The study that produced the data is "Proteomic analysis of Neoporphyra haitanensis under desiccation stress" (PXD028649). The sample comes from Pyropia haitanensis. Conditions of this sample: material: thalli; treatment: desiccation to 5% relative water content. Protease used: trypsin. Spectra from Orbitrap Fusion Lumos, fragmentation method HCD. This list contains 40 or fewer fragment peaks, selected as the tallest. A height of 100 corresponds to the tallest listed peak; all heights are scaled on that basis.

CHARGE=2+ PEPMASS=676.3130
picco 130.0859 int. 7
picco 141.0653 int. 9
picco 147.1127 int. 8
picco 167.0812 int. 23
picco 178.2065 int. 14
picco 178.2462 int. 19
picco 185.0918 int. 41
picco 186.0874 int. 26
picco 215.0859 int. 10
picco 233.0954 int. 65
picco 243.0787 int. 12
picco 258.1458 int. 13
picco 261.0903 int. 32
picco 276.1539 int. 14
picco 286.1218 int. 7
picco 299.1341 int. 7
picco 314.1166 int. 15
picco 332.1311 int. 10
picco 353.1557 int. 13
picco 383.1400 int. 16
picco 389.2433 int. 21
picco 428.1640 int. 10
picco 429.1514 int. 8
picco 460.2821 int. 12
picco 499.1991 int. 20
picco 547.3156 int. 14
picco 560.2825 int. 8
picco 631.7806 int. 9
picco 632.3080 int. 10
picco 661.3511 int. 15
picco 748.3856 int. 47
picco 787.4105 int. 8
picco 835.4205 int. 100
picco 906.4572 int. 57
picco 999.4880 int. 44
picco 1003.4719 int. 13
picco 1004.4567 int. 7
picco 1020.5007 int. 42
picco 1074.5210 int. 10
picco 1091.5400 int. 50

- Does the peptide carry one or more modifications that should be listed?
  Negative.

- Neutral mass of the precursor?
  That works out to 1350.611 Da: (m/z − 1.00728) × 2.

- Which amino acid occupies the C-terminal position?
  Lysine (K).

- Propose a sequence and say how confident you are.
  EMANASSNSALEK (0.99)

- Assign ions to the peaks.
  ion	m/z
y1-NH3	130.0859
y1	147.1127
int AN	186.0874
a2	233.0954
b2-H2O	243.0787
y2-H2O	258.1458
b2	261.0903
y2	276.1539
b3-H2O	314.1166
b3	332.1311
y3	389.2433
b4-H2O	428.1640
b4-NH3	429.1514
y4	460.2821
b5-H2O	499.1991
y5	547.3156
y6	661.3511
y7	748.3856
y8	835.4205
y9	906.4572
y10-NH3	1003.4719
y10	1020.5007
y11-NH3	1074.5210
y11	1091.5400